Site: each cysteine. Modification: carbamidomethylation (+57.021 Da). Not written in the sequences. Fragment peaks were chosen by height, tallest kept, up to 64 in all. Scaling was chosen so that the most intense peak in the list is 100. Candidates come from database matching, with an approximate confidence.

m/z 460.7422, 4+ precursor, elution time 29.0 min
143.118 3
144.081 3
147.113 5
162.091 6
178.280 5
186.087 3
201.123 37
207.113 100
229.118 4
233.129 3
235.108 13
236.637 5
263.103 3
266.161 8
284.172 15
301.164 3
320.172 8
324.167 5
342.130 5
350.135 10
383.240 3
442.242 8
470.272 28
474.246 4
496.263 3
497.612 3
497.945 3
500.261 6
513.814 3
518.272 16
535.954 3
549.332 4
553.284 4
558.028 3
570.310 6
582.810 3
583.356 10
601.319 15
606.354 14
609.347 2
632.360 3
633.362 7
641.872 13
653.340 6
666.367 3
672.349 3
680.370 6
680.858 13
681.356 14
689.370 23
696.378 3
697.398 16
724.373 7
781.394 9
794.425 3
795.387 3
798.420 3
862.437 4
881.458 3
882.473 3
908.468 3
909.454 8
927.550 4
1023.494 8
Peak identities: y1 = 147.11, internal GQ = 186.09, internal IS = 201.12, a2 = 207.11, internal DL = 229.12, b2 = 235.11, internal FD = 263.10, y2-18 = 266.16, y2 = 284.17, internal SVH = 324.17, b3 = 350.14, y3 = 383.24, internal DLGR = 442.24, y4 = 470.27, y15^3+ = 497.61, y15^3+ M+1 = 497.95, y16^3+ = 535.95, y12^2+ = 582.81, y5 = 583.36, y6-17 = 680.37, y14-17^2+ = 680.86, y14-17^2+ M+1 = 681.36, y14^2+ = 689.37, y6 = 697.40, y16-18^2+ = 794.43, y8 = 882.47
Sequences that fit:
  SFDLGRPGGAGQNISVHK - 99%
Modifications: none; Chemical formula: C79H126N26O25; Monoisotopic mass: 1838.9387 Da; Precursor error: +0.5 ppm; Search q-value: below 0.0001; Residues whose order the peaks leave open: S1-F2, G5-R6, P7-A10, G11-Q12

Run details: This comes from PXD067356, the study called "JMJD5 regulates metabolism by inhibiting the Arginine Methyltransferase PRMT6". The study's record names Homo sapiens and Mus musculus. Recorded for this sample: genotype: JMJD5 catalytically dead mutant. The proteins underwent trypsin digestion. Fragmentation was carried out by HCD, with Orbitrap Fusion Lumos as the instrument.